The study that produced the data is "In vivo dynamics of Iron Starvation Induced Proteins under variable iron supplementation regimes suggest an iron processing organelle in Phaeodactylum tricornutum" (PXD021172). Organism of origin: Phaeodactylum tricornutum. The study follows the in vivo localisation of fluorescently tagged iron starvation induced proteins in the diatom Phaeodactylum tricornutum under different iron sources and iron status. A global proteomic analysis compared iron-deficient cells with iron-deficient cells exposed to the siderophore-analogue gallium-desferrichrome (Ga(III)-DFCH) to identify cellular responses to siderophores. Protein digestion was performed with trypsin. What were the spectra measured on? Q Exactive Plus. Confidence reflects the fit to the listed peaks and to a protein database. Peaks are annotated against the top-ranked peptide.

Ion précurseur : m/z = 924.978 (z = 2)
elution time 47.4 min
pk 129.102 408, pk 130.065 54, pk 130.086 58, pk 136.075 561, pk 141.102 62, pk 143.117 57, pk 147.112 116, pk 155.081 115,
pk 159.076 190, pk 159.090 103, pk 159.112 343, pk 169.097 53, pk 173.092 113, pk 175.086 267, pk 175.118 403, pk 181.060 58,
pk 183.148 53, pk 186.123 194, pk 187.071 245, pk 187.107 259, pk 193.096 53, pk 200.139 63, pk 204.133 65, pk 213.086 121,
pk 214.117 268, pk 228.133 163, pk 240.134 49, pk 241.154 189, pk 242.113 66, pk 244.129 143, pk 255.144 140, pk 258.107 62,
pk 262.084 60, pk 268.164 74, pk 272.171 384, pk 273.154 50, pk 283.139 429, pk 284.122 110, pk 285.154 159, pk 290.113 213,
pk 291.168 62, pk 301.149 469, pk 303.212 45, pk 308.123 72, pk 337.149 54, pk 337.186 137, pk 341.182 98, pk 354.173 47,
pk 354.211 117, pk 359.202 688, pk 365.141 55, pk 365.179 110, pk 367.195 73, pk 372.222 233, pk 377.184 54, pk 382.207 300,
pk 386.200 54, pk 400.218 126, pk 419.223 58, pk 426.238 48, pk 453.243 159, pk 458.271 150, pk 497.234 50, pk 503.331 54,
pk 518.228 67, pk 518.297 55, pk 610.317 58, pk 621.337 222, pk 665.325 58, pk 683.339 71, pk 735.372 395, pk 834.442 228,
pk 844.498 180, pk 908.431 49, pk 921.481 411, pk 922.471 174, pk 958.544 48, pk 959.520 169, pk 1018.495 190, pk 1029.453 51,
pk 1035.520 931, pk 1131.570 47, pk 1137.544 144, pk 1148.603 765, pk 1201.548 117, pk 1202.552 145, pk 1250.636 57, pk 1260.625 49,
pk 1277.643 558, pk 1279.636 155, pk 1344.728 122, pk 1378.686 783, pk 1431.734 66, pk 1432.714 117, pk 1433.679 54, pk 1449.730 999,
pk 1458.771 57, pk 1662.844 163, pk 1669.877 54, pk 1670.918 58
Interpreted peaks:
175.12	y(1) +R
272.17	y(2) +P
359.20	y(3) +S
458.27	y(4) +V
621.34	y(5) +Y
735.37	y(6) +N
834.44	y(7) +V
921.48	y(8) +S
1035.52	y(9) +N
1148.60	y(10) +I
1277.64	y(11) +E
1378.69	y(12) +T
1449.73	y(13) +A
1662.84	y(16) +GGV
187.11	b(2) +SV
244.13	b(3) +G
301.15	b(4) +G
400.22	b(5) +V
255.14	y(2)-NH3
1018.50	y(9)-NH3
1131.57	y(10)-NH3
1260.63	y(11)-NH3
1431.73	y(13)-H2O
1432.71	y(13)-NH3
169.10	b(2)-H2O
283.14	b(4)-H2O
382.21	b(5)-H2O
453.24	b(6)-H2O
683.34	b(8)-H2O
159.11	a(2)
273.15	a(4)
372.22	a(5)
155.08	int(AT-H2O)
173.09	int(AT)
186.12	int(VN-CO)
200.14	int(IN-CO)
214.12	int(VN)
228.13	int(IN)
285.15	int(GGVA)
377.18	int(VNY)
136.08	imm(Y)
Possible identities:
#1 SVGGVATEINSVNYVSPR	very strong
Modifications: none
Monoisotopic mass: 1847.9377 Da
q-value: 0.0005
Source protein: Photosystem II CP43 reaction center protein (psbC, A0A6B9XQU0)
Taxon: Phaeodactylum tricornutum
Specificity: one end was not made by the enzyme
Order not shown by the fragments: S1-V2